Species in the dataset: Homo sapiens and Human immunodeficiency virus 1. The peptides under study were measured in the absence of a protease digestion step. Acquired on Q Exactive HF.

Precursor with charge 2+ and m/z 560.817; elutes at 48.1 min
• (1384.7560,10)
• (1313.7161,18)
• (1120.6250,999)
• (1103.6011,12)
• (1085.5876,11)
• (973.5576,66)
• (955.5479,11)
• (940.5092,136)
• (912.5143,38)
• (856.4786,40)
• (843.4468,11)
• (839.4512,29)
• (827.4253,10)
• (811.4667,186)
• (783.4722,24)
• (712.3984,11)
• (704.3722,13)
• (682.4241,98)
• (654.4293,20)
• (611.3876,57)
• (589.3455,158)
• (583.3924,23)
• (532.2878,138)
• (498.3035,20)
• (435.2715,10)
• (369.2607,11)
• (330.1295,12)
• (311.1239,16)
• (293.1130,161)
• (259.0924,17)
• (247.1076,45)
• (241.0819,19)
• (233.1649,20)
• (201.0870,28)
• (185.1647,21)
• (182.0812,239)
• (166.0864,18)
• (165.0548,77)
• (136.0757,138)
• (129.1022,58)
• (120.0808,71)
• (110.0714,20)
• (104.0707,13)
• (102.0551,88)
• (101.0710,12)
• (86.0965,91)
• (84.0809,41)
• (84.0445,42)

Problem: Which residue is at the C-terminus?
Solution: That is phenylalanine (F).

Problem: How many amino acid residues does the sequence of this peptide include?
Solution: 9 residues.

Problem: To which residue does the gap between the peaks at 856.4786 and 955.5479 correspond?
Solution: A residue mass of 99.0684, that of valine (V), matches the observed gap of 99.0693.

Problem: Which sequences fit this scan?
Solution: FLRDPARVF (confident)

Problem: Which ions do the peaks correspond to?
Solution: 1120.6250 prec, 589.3455 y5, 532.2878 b4, 86.0965 Imm-L/I, 120.0808 Imm-F, 973.5576 y8, 856.4786 b7, 839.4512 b7-17, 233.1649 a2, 166.0864 y1, 704.3722 y6, 843.4468 y7-17, 955.5479 b8
Probably mixed in: VLREIAEEY [z=2] - 182.0812 y1, 311.1239 y2, 369.2607 b3, 498.3035 b4, 611.3876 b5, 682.4241 b6, 811.4667 b7, 940.5092 b8